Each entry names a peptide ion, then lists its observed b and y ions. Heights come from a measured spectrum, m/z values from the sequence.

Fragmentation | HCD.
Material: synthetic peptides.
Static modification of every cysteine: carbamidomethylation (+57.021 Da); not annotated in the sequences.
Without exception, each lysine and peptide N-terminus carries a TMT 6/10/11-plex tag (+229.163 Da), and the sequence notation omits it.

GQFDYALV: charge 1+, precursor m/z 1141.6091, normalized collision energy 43
[287.192 150] "b1"
[415.250 280] "b2"
[562.319 100] "b3"
[677.346 1000] "b4"
[840.409 260] "b5"
[911.446 180] "b6"
[1024.530 40] "b7"

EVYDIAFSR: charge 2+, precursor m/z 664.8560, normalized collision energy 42
[175.119 490] "y1"
[262.151 110] "y2"
[359.213 580] "b1"
[409.219 70] "y3"
[458.281 270] "b2"
[480.257 100] "y4"
[593.341 710] "y5"
[621.345 110] "b3"
[708.367 60] "y6"
[736.371 1000] "b4"
[849.456 190] "b5"
[871.431 60] "y7"
[920.493 120] "b6"
[970.499 90] "y8"
[1154.593 20] "b8"

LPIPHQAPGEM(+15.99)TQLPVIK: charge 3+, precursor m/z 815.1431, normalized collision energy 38
[343.254 290] "b1"
[376.276 320] "y1"
[394.255 130] "b5++"
[440.307 60] "b2"
[458.284 240] "b6++"
[489.360 290] "y2"
[493.803 170] "b7++"
[553.391 550] "b3"
[570.840 20] "b9++"
[588.428 70] "y3"
[635.361 70] "b10++"
[650.444 20] "b4"
[685.481 1000] "y4"
[708.879 40] "b11++"
[729.415 30] "y11++"
[759.403 30] "b12++"
[787.503 140] "b5"
[798.565 120] "y5"
[823.432 50] "b13++"
[879.974 10] "b14++"
[915.561 140] "b6"
[926.624 40] "y6"
[986.598 170] "b7"
[1027.671 30] "y7"

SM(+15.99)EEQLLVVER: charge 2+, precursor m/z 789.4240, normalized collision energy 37
[175.119 1000] "y1"
[304.162 100] "y2"
[317.202 290] "b1"
[403.230 150] "y3"
[464.238 40] "b2"
[502.298 130] "y4"
[593.280 60] "b3"
[615.382 110] "y5"
[722.323 70] "b4"
[728.466 110] "y6"
[850.381 220] "b5"
[856.525 230] "y7"
[963.465 200] "b6"
[985.568 220] "y8"
[1076.550 120] "b7"
[1114.610 160] "y9"
[1175.618 40] "b8"
[1274.686 20] "b9"

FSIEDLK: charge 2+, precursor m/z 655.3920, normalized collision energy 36
[376.276 340] "y1"
[377.239 380] "b1"
[464.271 350] "b2"
[489.360 1000] "y2"
[577.355 190] "b3"
[604.387 230] "y3"
[706.397 230] "b4"
[733.429 260] "y4"
[821.424 810] "b5"
[846.513 130] "y5"
[933.545 340] "y6"
[934.508 170] "b6"

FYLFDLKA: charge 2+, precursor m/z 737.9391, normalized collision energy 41
[377.239 910] "b1"
[447.313 310] "y2"
[540.302 860] "b2"
[560.397 810] "y3"
[653.386 540] "b3"
[675.424 260] "y4"
[800.454 180] "b4"
[822.492 410] "y5"
[915.481 1000] "b5"
[935.576 220] "y6"
[1028.565 160] "b6"
[1098.640 160] "y7"

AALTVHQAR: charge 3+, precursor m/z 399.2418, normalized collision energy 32
[175.119 320] "y1"
[246.156 160] "y2"
[256.140 730] "y4++"
[301.207 140] "b1"
[305.675 70] "y5++"
[356.198 90] "y6++"
[372.244 600] "b2"
[374.215 660] "y3"
[411.755 40] "b6++"
[485.328 720] "b3"
[511.274 1000] "y4"
[586.376 790] "b4"
[610.342 230] "y5"
[685.445 210] "b5"
[711.390 120] "y6"
[824.474 20] "y7"
[895.511 20] "y8"

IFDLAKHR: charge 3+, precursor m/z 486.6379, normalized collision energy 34
[175.119 380] "y1"
[312.178 20] "y2"
[335.222 10] "y3++"
[343.254 80] "b1"
[370.740 20] "y4++"
[427.282 1000] "y5++"
[490.323 30] "b2"
[558.330 100] "y7++"
[573.868 180] "b6++"
[605.350 450] "b3"
[642.397 280] "b7++"
[718.434 20] "b4"
[789.471 10] "b5"

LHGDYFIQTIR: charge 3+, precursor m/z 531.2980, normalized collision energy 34
[175.119 130] "y1"
[240.660 200] "b2++"
[259.158 10] "y4++"
[269.171 70] "b3++"
[288.203 40] "y2"
[315.700 20] "y5++"
[326.684 1000] "b4++"
[343.254 130] "b1"
[389.251 190] "y3"
[408.216 550] "b5++"
[480.313 100] "b2"
[481.750 140] "b6++"
[517.309 630] "y4"
[537.335 20] "b3"
[630.393 590] "y5"
[652.362 430] "b4"
[777.462 290] "y6"
[815.425 230] "b5"
[940.525 90] "y7"
[962.493 130] "b6"
[1055.552 40] "y8"
[1075.577 30] "b7"
[1112.573 30] "y9"

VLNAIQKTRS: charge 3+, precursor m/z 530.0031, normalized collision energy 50
[262.151 70] "y2"
[329.239 700] "b1"
[363.199 70] "y3"
[442.323 510] "b2"
[556.366 1000] "b3"
[573.843 30] "y8++"
[627.403 460] "b4"
[630.385 40] "y9++"
[663.929 20] "b8++"
[720.457 20] "y4"
[740.487 90] "b5"
[848.515 50] "y5"
[868.545 50] "b6"
[961.599 40] "y6"
[1032.636 30] "y7"
[1146.679 40] "y8"
[1259.763 50] "y9"